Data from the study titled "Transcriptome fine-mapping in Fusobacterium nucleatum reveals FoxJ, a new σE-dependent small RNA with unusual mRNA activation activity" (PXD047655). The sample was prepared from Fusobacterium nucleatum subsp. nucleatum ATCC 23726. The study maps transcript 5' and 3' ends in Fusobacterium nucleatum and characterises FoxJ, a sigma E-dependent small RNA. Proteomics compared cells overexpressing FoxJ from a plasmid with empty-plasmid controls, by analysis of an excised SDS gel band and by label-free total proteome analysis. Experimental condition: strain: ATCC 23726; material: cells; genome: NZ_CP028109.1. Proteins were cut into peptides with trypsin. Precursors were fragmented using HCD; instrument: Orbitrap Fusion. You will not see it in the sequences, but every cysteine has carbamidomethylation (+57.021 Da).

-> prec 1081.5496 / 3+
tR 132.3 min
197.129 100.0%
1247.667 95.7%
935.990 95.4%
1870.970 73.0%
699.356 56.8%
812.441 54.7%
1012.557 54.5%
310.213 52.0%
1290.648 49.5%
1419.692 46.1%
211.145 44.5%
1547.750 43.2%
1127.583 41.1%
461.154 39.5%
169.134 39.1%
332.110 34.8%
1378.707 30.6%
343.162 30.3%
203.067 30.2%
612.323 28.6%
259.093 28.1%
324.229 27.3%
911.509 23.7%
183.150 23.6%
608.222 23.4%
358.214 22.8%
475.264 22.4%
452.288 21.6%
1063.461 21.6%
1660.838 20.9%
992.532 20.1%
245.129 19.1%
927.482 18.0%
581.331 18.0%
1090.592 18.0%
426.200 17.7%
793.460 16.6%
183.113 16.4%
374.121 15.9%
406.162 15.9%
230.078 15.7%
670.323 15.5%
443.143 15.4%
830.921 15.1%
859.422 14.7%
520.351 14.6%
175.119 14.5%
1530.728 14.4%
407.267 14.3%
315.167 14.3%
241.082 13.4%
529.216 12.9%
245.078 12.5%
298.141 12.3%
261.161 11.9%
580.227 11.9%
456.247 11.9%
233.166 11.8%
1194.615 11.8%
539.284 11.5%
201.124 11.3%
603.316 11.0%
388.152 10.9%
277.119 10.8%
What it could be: {"SDEEFLDNLPVIPLLQEYDTVLSHSNVR": "almost certain, 99%"}
Modified residues: none
Molecular formula: C144H224N36O49
Error: +3.9 ppm
Backbone bonds with an ion: 19 of 27
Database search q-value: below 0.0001
Taxon: Fusobacterium nucleatum
Annotation:
mz,ion
169.134,internal PV-CO
175.119,y1+
183.113,internal TV-H2O
183.150,internal LP-CO
197.129,internal PV
201.124,internal TV
203.067,b2+
211.145,internal LP
230.078,internal DN
233.166,internal FL-CO
241.082,internal EE-H2O
245.078,internal DE
259.093,internal EE
261.161,internal FL
277.119,internal EF
310.213,internal LPV
324.229,internal IPL
332.110,b3+
343.162,internal LDN
374.121,internal DEE
388.152,internal EEF-H2O
406.162,internal EEF
407.267,internal PVIP
443.143,b4-H2O+
452.288,internal PLLQ
456.247,internal LDNL
461.154,b4+
475.264,y4+
520.351,internal PVIPL
580.227,a5+
581.331,internal PLLQE
608.222,b5+
612.323,y5+
699.356,y6+
812.441,y7+
830.921,y14++
911.509,y8+
927.482,y16-NH3++
935.990,y16++
992.532,y17++
1012.557,y9+
1063.461,b9+
1090.592,y19++
1127.583,y10+
1290.648,y11+
1419.692,y12+
1530.728,y13-NH3+
1547.750,y13+
1660.838,y14+
1870.970,y16+